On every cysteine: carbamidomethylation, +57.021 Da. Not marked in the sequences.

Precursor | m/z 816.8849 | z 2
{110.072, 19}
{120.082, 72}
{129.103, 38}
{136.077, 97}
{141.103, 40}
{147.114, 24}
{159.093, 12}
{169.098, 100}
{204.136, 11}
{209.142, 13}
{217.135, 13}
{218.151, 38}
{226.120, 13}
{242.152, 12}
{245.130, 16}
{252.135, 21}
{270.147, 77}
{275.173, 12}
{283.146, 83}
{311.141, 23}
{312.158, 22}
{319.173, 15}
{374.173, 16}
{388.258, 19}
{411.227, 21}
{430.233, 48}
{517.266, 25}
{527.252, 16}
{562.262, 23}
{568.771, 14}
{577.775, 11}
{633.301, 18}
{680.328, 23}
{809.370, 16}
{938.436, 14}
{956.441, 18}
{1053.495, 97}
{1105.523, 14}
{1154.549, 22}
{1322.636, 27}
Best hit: YFPATPFEYSPDAK (confidence 99%)
Mods: none
Theoretical neutral mass: 1631.7508 Da
Precursor error: +2.7 ppm
Bonds covered: 10 of 13
Species: Candida albicans
Order not fixed by the main ion series: Y1-F2, P3-A4, P11-D12
Peak identities:
{110.072, 19} none
{120.082, 72} immonium F
{129.103, 38} y1-H2O
{136.077, 97} immonium Y
{141.103, 40} PA-CO internal
{147.114, 24} y1
{159.093, 12} none
{169.098, 100} PA internal
{204.136, 11} none
{209.142, 13} none
{217.135, 13} FP-CO internal
{218.151, 38} y2
{226.120, 13} none
{242.152, 12} none
{245.130, 16} FP internal
{252.135, 21} PAT-H2O internal
{270.147, 77} PAT internal
{275.173, 12} none
{283.146, 83} a2
{311.141, 23} b2
{312.158, 22} none
{319.173, 15} none
{374.173, 16} PFE internal
{388.258, 19} none
{411.227, 21} none
{430.233, 48} y4
{517.266, 25} y5
{527.252, 16} y9(2+)
{562.262, 23} none
{568.771, 14} y10-H2O(2+)
{577.775, 11} y10(2+)
{633.301, 18} none
{680.328, 23} y6
{809.370, 16} y7
{938.436, 14} y8-H2O
{956.441, 18} y8
{1053.495, 97} y9
{1105.523, 14} none
{1154.549, 22} y10
{1322.636, 27} y12

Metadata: organism=Candida albicans. The sample: material: isolated mitochondria; extract: FASP trypsin digest. Protein digestion was performed with trypsin. Tandem mass spectra were obtained on LTQ Orbitrap Elite by means of HCD fragmentation.